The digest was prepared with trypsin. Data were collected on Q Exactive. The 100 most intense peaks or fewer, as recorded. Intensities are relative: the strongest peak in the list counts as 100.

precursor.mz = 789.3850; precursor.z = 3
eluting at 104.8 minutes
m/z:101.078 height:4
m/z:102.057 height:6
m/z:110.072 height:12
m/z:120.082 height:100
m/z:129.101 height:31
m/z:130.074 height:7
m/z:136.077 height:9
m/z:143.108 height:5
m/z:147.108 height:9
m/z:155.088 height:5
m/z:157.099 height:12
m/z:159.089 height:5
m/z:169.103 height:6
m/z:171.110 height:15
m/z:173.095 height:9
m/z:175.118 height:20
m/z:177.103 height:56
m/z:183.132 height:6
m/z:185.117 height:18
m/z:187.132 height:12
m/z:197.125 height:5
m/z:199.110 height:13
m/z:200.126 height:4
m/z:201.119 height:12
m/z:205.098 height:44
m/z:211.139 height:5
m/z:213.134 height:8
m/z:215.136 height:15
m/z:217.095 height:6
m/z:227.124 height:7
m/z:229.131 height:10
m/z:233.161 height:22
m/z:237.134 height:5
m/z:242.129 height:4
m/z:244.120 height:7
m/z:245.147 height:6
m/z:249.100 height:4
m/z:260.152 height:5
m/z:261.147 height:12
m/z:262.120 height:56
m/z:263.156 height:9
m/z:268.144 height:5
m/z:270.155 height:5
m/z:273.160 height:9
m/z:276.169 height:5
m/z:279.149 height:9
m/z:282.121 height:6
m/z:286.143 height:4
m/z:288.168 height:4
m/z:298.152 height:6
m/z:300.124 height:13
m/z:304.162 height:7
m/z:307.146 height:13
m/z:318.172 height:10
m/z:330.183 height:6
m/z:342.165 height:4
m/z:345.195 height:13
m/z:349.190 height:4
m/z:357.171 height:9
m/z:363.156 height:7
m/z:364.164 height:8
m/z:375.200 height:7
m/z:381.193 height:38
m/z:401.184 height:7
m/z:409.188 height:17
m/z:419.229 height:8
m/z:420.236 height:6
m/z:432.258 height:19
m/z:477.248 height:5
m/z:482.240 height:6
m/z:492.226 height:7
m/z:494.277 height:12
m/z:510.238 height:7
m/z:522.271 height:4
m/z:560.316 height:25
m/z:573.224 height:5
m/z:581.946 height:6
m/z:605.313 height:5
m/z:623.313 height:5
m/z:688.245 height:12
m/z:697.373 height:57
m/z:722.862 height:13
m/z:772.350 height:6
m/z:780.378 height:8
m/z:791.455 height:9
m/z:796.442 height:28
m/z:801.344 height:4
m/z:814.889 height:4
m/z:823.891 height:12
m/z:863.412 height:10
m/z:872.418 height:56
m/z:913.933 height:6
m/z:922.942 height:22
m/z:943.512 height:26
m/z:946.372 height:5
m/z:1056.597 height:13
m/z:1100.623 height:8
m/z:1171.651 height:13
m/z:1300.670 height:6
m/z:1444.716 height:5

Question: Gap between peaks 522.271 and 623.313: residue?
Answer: The spacing of 101.042 matches threonine (T), whose residue mass is 101.048.

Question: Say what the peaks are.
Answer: 110.07 (H immonium), 120.08 (F immonium), 175.12 (y1), 177.10 (a2), 199.11 (int(TP)), 205.10 (b2), 237.13 (int(VH)), 262.12 (b3), 349.19 (y6^2+), 381.19 (a4), 409.19 (b4), 419.23 (int(GFIT)), 432.26 (y4), 494.28 (a5), 522.27 (b5), 560.32 (y5), 605.31 (b6-18), 623.31 (b6), 697.37 (y6), 722.86 (y13^2+), 780.38 (y14^2+), 796.44 (y7), 814.89 (y15-18^2+), 823.89 (y15^2+), 863.41 (y16-18^2+), 872.42 (y16^2+), 913.93 (y17-18^2+), 922.94 (y17^2+), 943.51 (y8), 1056.60 (y9), 1300.67 (y11), 1444.72 (y13)

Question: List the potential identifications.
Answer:
#1 GFGFITPSDGSEDLFVHQSGIR - high, 99%

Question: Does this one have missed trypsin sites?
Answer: There are none.

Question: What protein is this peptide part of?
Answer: Uncharacterized protein (KY290_038062, A0ABQ7TXD2), residues 21 to 42 (other genes whose proteins hold it: 1).